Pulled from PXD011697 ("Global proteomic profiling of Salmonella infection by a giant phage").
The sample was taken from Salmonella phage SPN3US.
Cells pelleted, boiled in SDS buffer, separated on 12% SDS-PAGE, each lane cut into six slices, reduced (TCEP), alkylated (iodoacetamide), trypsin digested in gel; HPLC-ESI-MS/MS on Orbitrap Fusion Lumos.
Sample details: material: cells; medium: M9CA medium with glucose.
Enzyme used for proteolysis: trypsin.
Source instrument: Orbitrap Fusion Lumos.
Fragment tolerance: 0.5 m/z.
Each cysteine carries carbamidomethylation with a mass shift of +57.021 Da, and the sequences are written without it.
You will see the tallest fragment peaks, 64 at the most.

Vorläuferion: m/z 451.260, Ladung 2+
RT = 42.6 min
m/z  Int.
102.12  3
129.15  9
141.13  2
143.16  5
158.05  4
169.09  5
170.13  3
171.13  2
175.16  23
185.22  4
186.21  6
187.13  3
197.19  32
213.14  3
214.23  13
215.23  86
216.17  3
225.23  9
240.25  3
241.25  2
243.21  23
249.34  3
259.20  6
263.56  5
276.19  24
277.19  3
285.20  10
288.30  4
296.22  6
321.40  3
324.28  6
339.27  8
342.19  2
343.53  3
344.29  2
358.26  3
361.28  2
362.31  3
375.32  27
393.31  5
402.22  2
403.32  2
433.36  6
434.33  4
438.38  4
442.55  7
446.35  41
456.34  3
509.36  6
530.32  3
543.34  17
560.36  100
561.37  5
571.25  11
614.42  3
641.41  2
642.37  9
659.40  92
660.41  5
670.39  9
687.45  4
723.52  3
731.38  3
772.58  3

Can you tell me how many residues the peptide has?
Length: 8 residues.

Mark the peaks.
y1 +R 175.16, y2 +T 276.19, y3 +V 375.32, y4 +A 446.35, y5 +N 560.36, y6 +V 659.40, y7 +I 772.58, b2 +EI 243.21, b3 +V 342.19, b4 +N 456.34, y2-NH3 259.20, y3-NH3 358.26, y5-NH3 543.34, y6-H2O 641.41, y6-NH3 642.37, b2-H2O 225.23, b3-H2O 324.28, b4-H2O 438.38, b5-H2O 509.36, a1 102.12, a2 215.23, y5+i 561.37, y6+i 660.41

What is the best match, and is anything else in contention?
EIVNAVTR, probability 0.99

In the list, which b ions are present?
b2, b3 and b4.

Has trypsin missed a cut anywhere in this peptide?
It has none.

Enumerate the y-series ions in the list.
y1, y2, y3, y4, y5, y6 and y7.